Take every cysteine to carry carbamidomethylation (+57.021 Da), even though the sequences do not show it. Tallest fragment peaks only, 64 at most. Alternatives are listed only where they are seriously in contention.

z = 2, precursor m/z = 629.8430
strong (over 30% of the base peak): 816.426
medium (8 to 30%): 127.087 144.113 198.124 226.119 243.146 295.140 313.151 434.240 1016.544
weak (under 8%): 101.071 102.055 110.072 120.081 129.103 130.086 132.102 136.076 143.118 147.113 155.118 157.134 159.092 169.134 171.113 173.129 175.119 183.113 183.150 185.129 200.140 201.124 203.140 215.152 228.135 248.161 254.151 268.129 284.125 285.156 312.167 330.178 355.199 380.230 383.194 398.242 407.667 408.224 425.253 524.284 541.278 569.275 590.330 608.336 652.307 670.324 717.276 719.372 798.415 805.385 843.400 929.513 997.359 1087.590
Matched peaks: y1 +K at 147.11, y2 +T at 248.16, y3 +W at 434.24, y5 +GV at 590.33, y6 +E at 719.37, y7 +P at 816.43, y8 +I at 929.51, y9 +S at 1016.54, y10 +A at 1087.59, b2 +K(+43.01)A at 243.15, b3 +S at 330.18, y1-H2O at 129.10, y1-NH3 at 130.09, y7-H2O at 798.42, b2-NH3 at 226.12, b3-H2O at 312.17, b3-NH3 at 313.15, b4-H2O at 425.25, a1 at 144.11, a2 at 215.15, int(SI-CO) at 173.13, int(SI-H2O) at 183.11, int(SI) at 201.12, int(PEG) at 284.13, int(PEGV) at 383.19, int(PEGVW) at 569.28, int(PEGVWT) at 670.32, immonium E at 102.06, immonium W at 159.09
Candidate sequences:
1. K(+43.01)ASIPEGVWTK [0.90]
Mods: carbamylation on K1
Molecular formula: C57H91N15O17
Calculated monoisotopic mass: 1257.6717 Da
Precursor error: -0.2 ppm
Matched intensity: 66%
Backbone bonds with an ion: 9 of 10

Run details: The sample was sourced from Enterobacter cloacae. The sample: strain: ATCC 23355; material: cell lysate; extract: streptavidin enrichment of click-labelled proteins. The peptides come from proteins digested with trypsin. Spectrometer: Q Exactive Plus. Where isotope peaks gave a fragment's charge, it was converted to its singly charged m/z.